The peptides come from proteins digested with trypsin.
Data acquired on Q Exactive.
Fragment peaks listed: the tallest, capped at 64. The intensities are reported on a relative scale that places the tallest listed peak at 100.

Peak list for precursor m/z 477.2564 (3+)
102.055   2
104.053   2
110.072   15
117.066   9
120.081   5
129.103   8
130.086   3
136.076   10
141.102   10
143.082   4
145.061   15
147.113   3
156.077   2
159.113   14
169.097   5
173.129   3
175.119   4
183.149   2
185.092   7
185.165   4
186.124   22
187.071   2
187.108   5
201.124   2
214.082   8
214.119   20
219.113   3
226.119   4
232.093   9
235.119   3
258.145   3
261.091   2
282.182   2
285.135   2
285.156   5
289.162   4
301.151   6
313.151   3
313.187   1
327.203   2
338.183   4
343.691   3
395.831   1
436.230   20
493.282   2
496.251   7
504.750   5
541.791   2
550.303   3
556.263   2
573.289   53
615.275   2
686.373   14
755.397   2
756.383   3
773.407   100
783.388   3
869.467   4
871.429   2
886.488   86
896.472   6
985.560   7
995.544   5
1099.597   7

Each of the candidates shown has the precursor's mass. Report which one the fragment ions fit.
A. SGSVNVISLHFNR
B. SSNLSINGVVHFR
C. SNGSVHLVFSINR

Best fit: A
Totals of matched b and y ions: 14 for A, 1 for B and 4 for C.

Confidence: very strong, 99%
Fragment matches:
110.072	H immonium
117.066	a2
120.081	F immonium
145.061	b2
159.113	internal SV-CO
169.097	internal SV-H2O
173.129	internal IS-CO
175.119	y1
186.124	internal VN-CO
187.108	internal SV
201.124	internal IS
214.082	b3-H2O
214.119	internal VN
232.093	b3
285.135	internal HF
289.162	y2
301.151	internal SVN
313.151	b4-H2O
313.187	internal VNV
327.203	internal NVI
338.183	internal SLH
343.691	y5++
436.230	y3
493.282	y8++
541.791	y9-NH3++
550.303	y9++
556.263	y4-NH3
573.289	y4
686.373	y5
755.397	y6-H2O
756.383	y6-NH3
773.407	y6
869.467	y7-NH3
886.488	y7
985.560	y8
1099.597	y9